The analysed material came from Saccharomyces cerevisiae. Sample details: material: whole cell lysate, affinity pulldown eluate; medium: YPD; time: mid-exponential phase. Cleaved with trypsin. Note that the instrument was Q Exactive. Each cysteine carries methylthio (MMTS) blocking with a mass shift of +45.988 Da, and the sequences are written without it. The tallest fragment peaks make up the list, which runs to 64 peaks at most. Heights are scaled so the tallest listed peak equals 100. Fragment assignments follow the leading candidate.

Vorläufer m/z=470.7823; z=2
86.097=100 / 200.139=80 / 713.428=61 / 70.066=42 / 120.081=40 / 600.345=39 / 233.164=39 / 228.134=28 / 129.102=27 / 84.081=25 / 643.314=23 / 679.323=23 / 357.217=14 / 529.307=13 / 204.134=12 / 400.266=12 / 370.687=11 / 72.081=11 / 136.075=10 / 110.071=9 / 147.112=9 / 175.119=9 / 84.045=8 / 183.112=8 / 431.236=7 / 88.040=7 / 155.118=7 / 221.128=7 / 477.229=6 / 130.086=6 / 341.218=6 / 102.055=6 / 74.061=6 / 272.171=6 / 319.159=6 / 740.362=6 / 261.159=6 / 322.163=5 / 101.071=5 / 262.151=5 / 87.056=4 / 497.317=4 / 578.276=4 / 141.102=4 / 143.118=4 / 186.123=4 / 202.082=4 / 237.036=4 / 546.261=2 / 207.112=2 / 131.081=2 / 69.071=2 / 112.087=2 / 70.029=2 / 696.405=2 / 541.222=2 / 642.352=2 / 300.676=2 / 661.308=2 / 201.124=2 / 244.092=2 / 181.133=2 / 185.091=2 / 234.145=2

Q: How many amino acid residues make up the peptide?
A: It contains 8 residues.

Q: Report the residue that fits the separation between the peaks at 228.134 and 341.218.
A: A difference of 113.084 is observed; it matches leucine or isoleucine (L/I), residue mass 113.084.

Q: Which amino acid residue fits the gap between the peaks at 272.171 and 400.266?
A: It works out to 128.095, which fits lysine (K) (residue mass 128.095).

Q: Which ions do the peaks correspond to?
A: 70.066 -> immonium P; 84.045 -> immonium E-H2O; 84.081 -> immonium K-NH3; 86.097 -> immonium L/I; 87.056 -> a1; 102.055 -> immonium E; 112.087 -> immonium R-NH3; 175.119 -> y1; 200.139 -> a2; 228.134 -> b2; 272.171 -> y2; 300.676 -> y5++; 341.218 -> b3; 357.217 -> y6++; 400.266 -> y3; 529.307 -> y4; 600.345 -> y5; 696.405 -> y6-NH3; 713.428 -> y6

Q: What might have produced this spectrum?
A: NILAEKPR [0.99]
Probable second peptide in the scan: FITTSADGK [z=2] - 147.112 -> y1; 204.134 -> y2; 261.159 -> b2; 319.159 -> y3; 477.229 -> y5; 578.276 -> y6; 679.323 -> y7